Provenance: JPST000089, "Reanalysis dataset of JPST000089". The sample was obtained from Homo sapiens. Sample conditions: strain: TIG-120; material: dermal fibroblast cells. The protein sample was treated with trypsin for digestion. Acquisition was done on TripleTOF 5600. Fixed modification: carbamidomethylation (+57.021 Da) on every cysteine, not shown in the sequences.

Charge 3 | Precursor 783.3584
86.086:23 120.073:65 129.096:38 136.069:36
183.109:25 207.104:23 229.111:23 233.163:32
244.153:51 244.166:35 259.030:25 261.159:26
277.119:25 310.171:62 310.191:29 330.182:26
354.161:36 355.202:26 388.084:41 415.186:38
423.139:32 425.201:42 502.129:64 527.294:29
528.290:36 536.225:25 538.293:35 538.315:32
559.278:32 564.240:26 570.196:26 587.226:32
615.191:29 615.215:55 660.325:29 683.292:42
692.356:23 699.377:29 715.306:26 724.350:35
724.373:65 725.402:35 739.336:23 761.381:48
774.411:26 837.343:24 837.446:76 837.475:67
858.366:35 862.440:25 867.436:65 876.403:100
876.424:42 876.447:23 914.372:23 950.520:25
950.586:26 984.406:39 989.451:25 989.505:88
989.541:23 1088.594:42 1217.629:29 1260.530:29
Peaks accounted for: 233.16 [a2+], 244.17 [y2+], 261.16 [b2+], 355.20 [y3-H2O+], 536.23 [b4+], 559.28 [y5+], 660.33 [y6+], 683.29 [b5+], 761.38 [y7+], 837.34 [b7-H2O+], 876.40 [y8+], 989.51 [y9+]
Candidate peptides: {"LFCDFGDEFEVLDTTGEEPK": "high, 90%"}
Modifications: only the fixed ones; Calculated monoisotopic mass: 2347.0202 Da; Mass error: +14.1 ppm; Bonds covered: 9 of 19; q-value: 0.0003; Protein: Ubiquitin-like modifier-activating enzyme 6 (UBA6, A0AVT1); Neutral mass: 2347.053 Da